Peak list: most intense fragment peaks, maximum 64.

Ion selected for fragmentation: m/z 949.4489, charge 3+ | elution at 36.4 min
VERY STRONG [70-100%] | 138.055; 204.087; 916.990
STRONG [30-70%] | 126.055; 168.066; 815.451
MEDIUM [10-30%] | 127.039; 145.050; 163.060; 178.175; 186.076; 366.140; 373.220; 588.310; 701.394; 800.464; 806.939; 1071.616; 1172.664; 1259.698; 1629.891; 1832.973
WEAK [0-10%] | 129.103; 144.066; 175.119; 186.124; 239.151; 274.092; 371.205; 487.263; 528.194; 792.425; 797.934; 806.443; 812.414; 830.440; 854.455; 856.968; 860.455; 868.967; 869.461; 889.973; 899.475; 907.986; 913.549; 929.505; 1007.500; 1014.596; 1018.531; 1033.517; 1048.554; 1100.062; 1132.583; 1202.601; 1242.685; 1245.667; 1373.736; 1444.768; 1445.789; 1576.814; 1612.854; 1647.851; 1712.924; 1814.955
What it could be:
1) GKAN(HexNAc2Hex5)STGTLVITNPTR: 90%
Molecular formula: C114H196N24O59
Calculated monoisotopic mass: 2845.3074 Da
Error: +6.1 ppm
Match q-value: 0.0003
Protein's organism: Mus musculus
Explained peaks:
138.055: HexNAc fragment oxonium
144.066: HexNAc fragment oxonium
168.066: HexNAc-2H2O oxonium
175.119: y1
186.076: HexNAc-H2O oxonium
186.124: b2
204.087: HexNAc oxonium
239.151: b3-H2O
366.140: HexHexNAc oxonium
371.205: b4
373.220: y3
487.263: y4
528.194: Hex2HexNAc oxonium
588.310: y5
701.394: y6
800.464: y7
815.451: Y0++
830.440: b9
913.549: y8
916.990: Y1++
929.505: b10
1014.596: y9
1018.531: Y2++
1071.616: y10
1172.664: y11
1259.698: y12
1373.736: y13
1444.768: y14
1629.891: Y0
1832.973: Y1

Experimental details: Conditions of this sample: organism: Mus musculus; material: brain; treatment: hexosaminidase. Enzyme: trypsin. The spectra come from Orbitrap Fusion Lumos, and fragmentation was by HCD.